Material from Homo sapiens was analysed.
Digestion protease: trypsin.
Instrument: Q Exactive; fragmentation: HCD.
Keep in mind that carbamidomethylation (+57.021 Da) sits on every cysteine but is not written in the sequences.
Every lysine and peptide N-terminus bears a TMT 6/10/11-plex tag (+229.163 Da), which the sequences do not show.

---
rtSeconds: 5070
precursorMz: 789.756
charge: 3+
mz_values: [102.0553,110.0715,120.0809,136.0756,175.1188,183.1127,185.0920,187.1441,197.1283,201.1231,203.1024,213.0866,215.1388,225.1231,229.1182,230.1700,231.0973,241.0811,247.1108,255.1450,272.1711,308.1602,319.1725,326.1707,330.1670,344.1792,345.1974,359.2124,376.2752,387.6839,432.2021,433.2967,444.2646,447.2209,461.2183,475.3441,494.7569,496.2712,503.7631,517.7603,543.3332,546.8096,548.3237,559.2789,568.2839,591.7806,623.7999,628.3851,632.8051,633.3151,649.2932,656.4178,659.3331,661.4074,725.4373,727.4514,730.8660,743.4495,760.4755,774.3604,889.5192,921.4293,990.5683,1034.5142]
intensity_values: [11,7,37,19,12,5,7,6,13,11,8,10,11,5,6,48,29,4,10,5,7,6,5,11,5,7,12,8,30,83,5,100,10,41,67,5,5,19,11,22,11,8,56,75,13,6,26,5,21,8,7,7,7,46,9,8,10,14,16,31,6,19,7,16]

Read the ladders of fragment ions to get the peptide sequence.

A precursor at m/z 789.756 with charge 3+ means a neutral mass of 2366.246 Da.

y ions: C-terminus first, starting mass water plus a proton (19.018):
y1 376.2752: +357.2574 = K(+229.16)
y2 433.2967: +57.0215 = G
y3 548.3237: +115.0270 = a gap consistent with D
y4 661.4074: +113.0837 = L/I
y5 760.4755: +99.0681 = V
y6 889.5192: +129.0437 = E
y7 990.5683: +101.0491 = T
Beyond the last y ion, up to the whole peptide (MH+): 1376.69 = an unread stretch

Here is the b series, read from the N-terminus and starting from a proton (1.007):
b1 359.2124: +358.2051 = E with the terminal +229.16
b2 496.2712: +137.0588 = H
b3 659.3331: +163.0619 = Y
b4 774.3604: +115.0273 = D
b5 921.4293: +147.0689 = F
b6 1034.5142: +113.0849 = L/I

Given the precursor mass, the b ion at 1034.5142 and the y ion at 990.5683 break bonds that are 343.18 apart: an unread stretch

The steps fix EHYDFL[gap 343.18]TEVL[gap 115.0270]GK, where a mass stands for residues that they leave open. I and L are not distinguished.

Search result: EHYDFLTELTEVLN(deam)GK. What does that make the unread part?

Gap 343.18 -> TEL (343.174)
Gap 115.0270 -> N(deam) (115.027)
Total: 2366.241 Da calculated, 2366.246 Da from the precursor.

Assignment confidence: confident
Explained peaks: imm E at 102.06; imm H at 110.07; imm F at 120.08; imm Y at 136.08; int(LT-28) at 187.14; int(LT-18) at 197.13; int(EV-28) at 201.12; int(TE-28) at 203.10; int(TE-18) at 213.09; int(LT) at 215.14; int(EV) at 229.12; tag ion at 230.17; int(TE) at 231.10; int(LTE-18) at 326.17; b3^2+ at 330.17; int(LTE) at 344.18; b1 at 359.21; y1 at 376.28; b4^2+ at 387.68; y2 at 433.30; b5^2+ at 461.22; b2 at 496.27; b6^2+ at 517.76; y3 at 548.32; b7-18^2+ at 559.28; b7^2+ at 568.28; b8-18^2+ at 623.80; b8^2+ at 632.81; b3 at 659.33; y4 at 661.41; b10-18^2+ at 730.87; y5-17 at 743.45; y5 at 760.48; b4 at 774.36; y6 at 889.52; b5 at 921.43; y7 at 990.57; b6 at 1034.51